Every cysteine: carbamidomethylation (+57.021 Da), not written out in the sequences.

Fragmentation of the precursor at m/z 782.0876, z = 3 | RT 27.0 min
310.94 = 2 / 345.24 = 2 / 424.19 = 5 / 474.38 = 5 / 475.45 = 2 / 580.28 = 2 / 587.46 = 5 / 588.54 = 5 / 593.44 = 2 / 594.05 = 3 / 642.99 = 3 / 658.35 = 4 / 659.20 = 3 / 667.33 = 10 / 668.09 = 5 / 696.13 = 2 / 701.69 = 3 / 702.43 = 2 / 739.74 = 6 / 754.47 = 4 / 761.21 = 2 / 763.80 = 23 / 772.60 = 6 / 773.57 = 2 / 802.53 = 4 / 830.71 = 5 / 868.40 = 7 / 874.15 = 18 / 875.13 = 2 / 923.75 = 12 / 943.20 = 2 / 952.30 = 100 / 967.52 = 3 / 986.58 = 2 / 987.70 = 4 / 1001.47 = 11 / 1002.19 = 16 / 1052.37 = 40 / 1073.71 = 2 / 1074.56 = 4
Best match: GAITVGVSDMEVPKNKEEILSK
Assignment confidence: very high, 99%
Chemical formula: C101H174N26O35S
Calculated monoisotopic mass: 2343.2356 Da
Error: +2.3 ppm
Share of listed intensity explained: 59%
Bond coverage: 8 of 21
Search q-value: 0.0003
Species: Acetobacterium wieringae
Precursor neutral mass: 2343.241 Da
Fragment annotation: y(10)(2+) = 593.44, y(11)(2+) = 642.99, b(8)-H2O = 667.33, y(14)(2+) = 830.71, y(15)(2+) = 874.15, y(16)(2+) = 923.75, y(17)(2+) = 952.30, y(18)(2+) = 1001.47, y(19)(2+) = 1052.37

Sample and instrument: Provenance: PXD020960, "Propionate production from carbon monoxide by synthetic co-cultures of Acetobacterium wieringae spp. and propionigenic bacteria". The study covers Acetobacterium wieringae and Anaerotignum neopropionicum DSM 3847. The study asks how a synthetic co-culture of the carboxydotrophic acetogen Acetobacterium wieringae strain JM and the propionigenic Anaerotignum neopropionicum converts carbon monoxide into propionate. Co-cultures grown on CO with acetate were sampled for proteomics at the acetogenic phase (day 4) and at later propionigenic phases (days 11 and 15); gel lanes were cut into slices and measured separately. Conditions of this sample: strain: Acetobacterium wieringae strain JM + Anaerotignum neopropionicum DSM 3847; material: cell pellet; treatment: carbon monoxide with 20 mM acetate; medium: basal medium with 1 mM formate, 0.1 g/L yeast extract, 20 mM acetate, CO/N2/CO2 (50:30:20) headspace; time: day 4; extract: SDS lysate, in-gel trypsin digest; fraction: gel slice 1. Digestion was done with trypsin. Instrument: LTQ Orbitrap, CID. Fragments were measured at unit resolution, so match them within 0.5 m/z.